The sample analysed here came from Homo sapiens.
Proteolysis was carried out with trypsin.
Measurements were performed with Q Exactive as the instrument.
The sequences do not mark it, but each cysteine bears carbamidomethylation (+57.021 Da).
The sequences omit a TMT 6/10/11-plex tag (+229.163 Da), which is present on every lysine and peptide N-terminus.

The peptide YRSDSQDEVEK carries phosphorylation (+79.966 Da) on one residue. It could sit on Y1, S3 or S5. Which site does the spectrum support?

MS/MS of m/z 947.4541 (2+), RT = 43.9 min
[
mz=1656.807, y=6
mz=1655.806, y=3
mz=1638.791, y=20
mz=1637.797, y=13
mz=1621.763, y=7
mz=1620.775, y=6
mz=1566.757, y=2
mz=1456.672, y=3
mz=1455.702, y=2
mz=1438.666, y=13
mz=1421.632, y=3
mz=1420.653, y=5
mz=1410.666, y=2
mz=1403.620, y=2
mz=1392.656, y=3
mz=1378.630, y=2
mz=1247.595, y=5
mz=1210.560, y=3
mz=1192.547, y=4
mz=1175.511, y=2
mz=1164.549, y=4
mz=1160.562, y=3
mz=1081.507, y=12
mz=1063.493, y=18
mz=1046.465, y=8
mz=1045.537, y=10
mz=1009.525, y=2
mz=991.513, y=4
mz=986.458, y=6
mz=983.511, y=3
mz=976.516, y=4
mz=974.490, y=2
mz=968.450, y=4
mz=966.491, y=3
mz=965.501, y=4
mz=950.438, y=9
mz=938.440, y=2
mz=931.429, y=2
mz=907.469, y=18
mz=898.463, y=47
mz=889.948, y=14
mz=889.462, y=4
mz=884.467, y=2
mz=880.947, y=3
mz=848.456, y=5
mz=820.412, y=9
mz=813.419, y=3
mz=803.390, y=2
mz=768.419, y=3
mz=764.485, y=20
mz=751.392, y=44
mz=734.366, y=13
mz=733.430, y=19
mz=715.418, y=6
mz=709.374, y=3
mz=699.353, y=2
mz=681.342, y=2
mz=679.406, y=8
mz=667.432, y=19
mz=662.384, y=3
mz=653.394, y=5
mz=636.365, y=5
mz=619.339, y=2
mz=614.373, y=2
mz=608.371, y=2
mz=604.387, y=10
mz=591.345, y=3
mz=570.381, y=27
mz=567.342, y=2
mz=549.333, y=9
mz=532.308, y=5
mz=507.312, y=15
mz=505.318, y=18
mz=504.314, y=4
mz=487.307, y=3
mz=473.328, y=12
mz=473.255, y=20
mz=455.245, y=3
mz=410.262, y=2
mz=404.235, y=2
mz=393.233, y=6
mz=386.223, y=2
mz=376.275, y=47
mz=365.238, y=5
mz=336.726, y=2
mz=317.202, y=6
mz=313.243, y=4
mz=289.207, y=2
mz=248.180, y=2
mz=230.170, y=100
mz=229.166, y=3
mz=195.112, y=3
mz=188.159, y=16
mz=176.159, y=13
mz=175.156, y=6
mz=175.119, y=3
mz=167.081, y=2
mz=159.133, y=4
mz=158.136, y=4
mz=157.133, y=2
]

The ions b_3+ at 636.365 and b_4+ at 751.392 fit S5 and not S3. S5, not Y1, is consistent with b_1+ at 393.233, b_2+ at 549.333 and b_4+ at 751.392. S5 is the modified position, so the peptide reads YRSDS[+79.9663]QDEVEK.

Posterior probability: 0.99
Fragment matches:
- 230.170: intact tag
- 365.238: a_1+
- 376.275: y_1+
- 393.233: b_1+
- 487.307: y_2-H2O+
- 505.318: y_2+
- 532.308: b_2-NH3+
- 549.333: b_2+
- 604.387: y_3+
- 608.371: a_3+
- 619.339: b_3-NH3+
- 636.365: b_3+
- 715.418: y_4-H2O+
- 733.430: y_4+
- 734.366: b_4-NH3+
- 751.392: b_4+
- 820.412: b_5-H3PO4+
- 848.456: y_5+
- 898.463: p-H3PO4++
- 938.440: p-H2O++
- 976.516: y_6+
- 1045.537: y_7-H3PO4+
- 1063.493: b_7-H3PO4+
- 1160.562: y_8-H3PO4+
- 1192.547: b_8-H3PO4+
- 1247.595: y_9-H3PO4+
- 1420.653: b_10-H3PO4+